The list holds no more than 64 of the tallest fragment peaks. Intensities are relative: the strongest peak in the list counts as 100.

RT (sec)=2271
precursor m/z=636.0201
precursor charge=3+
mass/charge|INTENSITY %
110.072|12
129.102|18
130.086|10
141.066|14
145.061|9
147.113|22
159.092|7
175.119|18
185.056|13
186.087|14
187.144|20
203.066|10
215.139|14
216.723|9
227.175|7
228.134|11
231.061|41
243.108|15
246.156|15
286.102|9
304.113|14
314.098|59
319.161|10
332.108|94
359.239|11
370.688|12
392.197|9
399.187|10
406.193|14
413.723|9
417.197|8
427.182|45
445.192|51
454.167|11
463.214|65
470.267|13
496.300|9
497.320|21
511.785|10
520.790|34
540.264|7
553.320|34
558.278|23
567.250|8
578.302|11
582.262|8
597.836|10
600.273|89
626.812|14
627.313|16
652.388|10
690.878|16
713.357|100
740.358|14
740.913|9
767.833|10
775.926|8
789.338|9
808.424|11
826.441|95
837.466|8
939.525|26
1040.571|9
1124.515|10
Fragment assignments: 175.119 is y1 +R | 497.320 is y4 +PPK | 597.836 is y10++ | 690.878 is y11++ +W | 775.926 is y13++ +AV | 228.134 is b2 +LN | 159.092 is imm(W)
Proposed peptide: LNQAVWGQGVK(gg)NPPKR
Confidence: good, 85%
Not ruled out: LNQAVWGQGVKNPPK(gg)R (speculative, 5%)
Localization is not certain.
PTMs: a diglycine remnant of ubiquitin on K11
Monoisotopic mass: 1905.0333 Da
Precursor error: +2.7 ppm
Bond coverage: 6 of 15
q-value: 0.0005
From protein: 60s ribosomal protein l31 (A0A0F7SMD5)
Residues: 126-141
Observed mass: 1905.038 Da
Probably co-isolated: DDTLLLHGSGDK, charge 2, m/z 635.82; its peaks: 147.113 is y1 | 231.061 is b2 | 319.161 is y3 | 332.108 is b3 | 406.193 is y4 | 445.192 is b4 | 463.214 is y5 | 558.278 is b5 | 600.273 is y6 | 713.357 is y7 | 808.424 is b7 | 826.441 is y8 | 939.525 is y9 | 1040.571 is y10 | 1124.515 is b11

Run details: Taxonomy: Phaffia rhodozyma. Experimental condition: strain: CBS 6938; material: cells; time: 12 h culture; extract: K-ε-GG ubiquitin remnant peptide enrichment. For digestion, trypsin was used. Which instrument and fragmentation? Q Exactive HF-X and HCD.